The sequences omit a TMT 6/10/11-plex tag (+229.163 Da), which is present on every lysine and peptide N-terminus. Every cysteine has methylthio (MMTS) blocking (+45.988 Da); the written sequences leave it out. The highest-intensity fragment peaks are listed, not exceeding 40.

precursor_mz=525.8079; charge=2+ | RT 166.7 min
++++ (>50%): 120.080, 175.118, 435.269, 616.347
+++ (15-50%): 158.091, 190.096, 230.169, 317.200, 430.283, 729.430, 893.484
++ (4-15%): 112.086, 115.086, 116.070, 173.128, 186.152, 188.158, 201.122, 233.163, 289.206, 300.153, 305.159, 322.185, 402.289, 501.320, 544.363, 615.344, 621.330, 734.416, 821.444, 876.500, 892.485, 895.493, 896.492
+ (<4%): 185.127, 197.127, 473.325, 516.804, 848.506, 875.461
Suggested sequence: SLADLFR [0.99]
Modifications: only the fixed ones; Formula: C45[13C]4H80N11[15N]O13; Precursor mass error: -5.7 ppm; Explained intensity: 77%; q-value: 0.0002; Order not fixed by the main ion series: none
Fragment annotation: 112.086 -> imm. R-NH3 | 120.080 -> imm. F | 158.091 -> y1-NH3+ | 175.118 -> y1+ | 185.127 -> int LA | 230.169 -> whole tag | 289.206 -> a1+ | 300.153 -> int LAD | 305.159 -> y2-NH3+ | 317.200 -> b1+ | 322.185 -> y2+ | 402.289 -> a2+ | 430.283 -> b2+ | 435.269 -> y3+ | 473.325 -> a3+ | 501.320 -> b3+ | 516.804 -> precursor-H2O++ | 616.347 -> b4+ | 621.330 -> y5+ | 729.430 -> b5+ | 734.416 -> y6+ | 848.506 -> a6+ | 876.500 -> b6+

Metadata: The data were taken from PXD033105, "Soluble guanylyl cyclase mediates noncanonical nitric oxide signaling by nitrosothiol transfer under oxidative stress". Species listed for the study: Mus musculus and Rattus norvegicus. The digesting enzyme was trypsin. The mass spectrometer was Q Exactive HF.